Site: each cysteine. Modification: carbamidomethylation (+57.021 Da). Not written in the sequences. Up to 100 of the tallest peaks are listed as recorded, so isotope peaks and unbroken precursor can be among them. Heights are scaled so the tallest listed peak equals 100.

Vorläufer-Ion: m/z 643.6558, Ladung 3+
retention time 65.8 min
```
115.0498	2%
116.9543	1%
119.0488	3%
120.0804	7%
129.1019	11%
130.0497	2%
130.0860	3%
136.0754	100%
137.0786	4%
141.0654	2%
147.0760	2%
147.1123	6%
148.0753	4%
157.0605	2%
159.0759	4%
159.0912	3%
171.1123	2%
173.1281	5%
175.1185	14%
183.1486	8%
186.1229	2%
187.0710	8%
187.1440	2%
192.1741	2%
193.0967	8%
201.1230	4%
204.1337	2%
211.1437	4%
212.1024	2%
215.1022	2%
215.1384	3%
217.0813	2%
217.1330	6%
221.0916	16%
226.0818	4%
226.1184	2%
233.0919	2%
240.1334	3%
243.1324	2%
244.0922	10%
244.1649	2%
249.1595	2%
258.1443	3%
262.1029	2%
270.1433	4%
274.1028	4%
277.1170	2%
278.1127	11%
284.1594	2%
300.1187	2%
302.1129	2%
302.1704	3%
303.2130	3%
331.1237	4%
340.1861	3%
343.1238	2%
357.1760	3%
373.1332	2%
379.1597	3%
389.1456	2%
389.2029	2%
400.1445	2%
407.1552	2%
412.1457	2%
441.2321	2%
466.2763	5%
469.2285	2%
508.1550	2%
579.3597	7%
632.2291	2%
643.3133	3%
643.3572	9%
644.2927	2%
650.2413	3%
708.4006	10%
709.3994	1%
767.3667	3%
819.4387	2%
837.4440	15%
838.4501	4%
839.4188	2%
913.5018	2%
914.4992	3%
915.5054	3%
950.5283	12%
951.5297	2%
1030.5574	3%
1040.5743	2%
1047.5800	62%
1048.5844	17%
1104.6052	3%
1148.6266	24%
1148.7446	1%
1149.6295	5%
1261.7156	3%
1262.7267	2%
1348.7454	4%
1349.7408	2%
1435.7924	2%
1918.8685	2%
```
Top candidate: YGGESSSITPLEELYKR, 0.99
Mods: none; Chemical formula: C85H133N21O30; Theoretical neutral mass: 1927.9527 Da; Precursor mass error: -3.7 ppm; Matched intensity: 75%; Cleavages seen: 14 of 16; Organism: Homo sapiens
Ion assignments:
175.1185,y1 +R
303.2130,y2 +K
466.2763,y3 +Y
579.3597,y4 +L
708.4006,y5 +E
837.4440,y6 +E
950.5283,y7 +L
1047.5800,y8 +P
1148.6266,y9 +T
1261.7156,y10 +I
1348.7454,y11 +S
221.0916,b2 +YG
278.1127,b3 +G
407.1552,b4 +E
819.4387,y6-H2O
1030.5574,y8-NH3
389.1456,b4-H2O
650.2413,b7-H2O
193.0967,a2
379.1597,a4
115.0498,internal-GG
159.0759,internal-GE-CO
173.1281,internal-SI-CO
183.1486,internal-PL-CO
187.0710,internal-GE
187.1440,internal-IT-CO
201.1230,internal-SI
211.1437,internal-PL
215.1384,internal-IT
217.0813,internal-ES
226.0818,internal-GGE-H2O
243.1324,internal-LE
244.0922,internal-GGE
262.1029,internal-SSS
274.1028,internal-GES
284.1594,internal-SIT-H2O
302.1704,internal-SIT
331.1237,internal-GGES
340.1861,internal-PLE
389.2029,internal-SSIT
441.2321,internal-TPLE
469.2285,internal-PLEE
136.0754,Y immonium
137.0786,Y immonium M+1
709.3994,y5 M+1
838.4501,y6 M+1
951.5297,y7 M+1
1048.5844,y8 M+1
1149.6295,y9 M+1
1262.7267,y10 M+1
1349.7408,y11 M+1

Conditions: Sample: Homo sapiens. The spectra were recorded with HCD fragmentation.